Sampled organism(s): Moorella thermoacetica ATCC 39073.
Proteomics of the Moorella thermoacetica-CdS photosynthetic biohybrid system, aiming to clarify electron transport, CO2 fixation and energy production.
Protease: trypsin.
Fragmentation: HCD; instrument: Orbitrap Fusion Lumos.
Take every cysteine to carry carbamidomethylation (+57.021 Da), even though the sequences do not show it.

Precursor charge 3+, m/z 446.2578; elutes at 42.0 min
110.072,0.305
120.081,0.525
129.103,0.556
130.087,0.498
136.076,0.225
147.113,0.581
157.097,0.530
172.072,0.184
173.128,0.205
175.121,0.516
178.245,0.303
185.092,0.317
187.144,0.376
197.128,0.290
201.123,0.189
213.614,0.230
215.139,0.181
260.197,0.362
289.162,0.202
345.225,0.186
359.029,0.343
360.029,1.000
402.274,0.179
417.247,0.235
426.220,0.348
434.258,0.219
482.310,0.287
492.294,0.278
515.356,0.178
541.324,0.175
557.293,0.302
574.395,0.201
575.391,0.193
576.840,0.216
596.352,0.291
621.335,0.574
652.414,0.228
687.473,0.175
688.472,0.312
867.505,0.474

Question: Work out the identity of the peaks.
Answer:
147.113: y1 +K
260.197: y2 +L
402.274: y4 +AA
515.356: y5 +L
652.414: y6 +H
867.505: y8 +SQ
434.258: y8^2+
541.324: y10^2+ +TI
576.840: y11^2+ +A
417.247: y12^3+ +P
185.092: b2 +SP
557.293: b6
129.103: y1-H2O
130.087: y1-NH3
157.097: a2
110.072: immonium H

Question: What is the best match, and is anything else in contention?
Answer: SPATISQHLAALK (confidence 99%)